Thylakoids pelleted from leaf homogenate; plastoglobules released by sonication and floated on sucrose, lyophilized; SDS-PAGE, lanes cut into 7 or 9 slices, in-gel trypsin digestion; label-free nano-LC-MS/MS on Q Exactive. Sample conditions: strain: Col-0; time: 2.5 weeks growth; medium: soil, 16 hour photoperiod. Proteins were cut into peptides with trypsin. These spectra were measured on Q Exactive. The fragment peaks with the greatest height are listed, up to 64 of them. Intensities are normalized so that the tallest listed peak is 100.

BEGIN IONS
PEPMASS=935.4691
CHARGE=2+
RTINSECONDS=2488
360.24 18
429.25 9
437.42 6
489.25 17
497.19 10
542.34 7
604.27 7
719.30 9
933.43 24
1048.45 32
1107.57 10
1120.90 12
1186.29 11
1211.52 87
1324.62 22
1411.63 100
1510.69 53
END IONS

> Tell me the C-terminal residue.
R (arginine).

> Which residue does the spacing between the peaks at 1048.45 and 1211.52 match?
The gap equals 163.07 and corresponds to tyrosine (Y), which has a residue mass of 163.06.

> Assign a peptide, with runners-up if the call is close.
1) VFIVSLYDLTDDGEQR: confident, 99%

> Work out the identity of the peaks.
489.25 (y4), 604.27 (y5), 719.30 (y6), 933.43 (y8), 1048.45 (y9), 1211.52 (y10), 1324.62 (y11), 1411.63 (y12), 1510.69 (y13)

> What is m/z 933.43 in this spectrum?
You are looking at y8 at m/z 933.43, which corresponds to the last 8 residues (LTDDGEQR), charge 1+.

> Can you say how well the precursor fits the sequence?
The theoretical m/z is 935.4651, which gives an error of +4.3 ppm.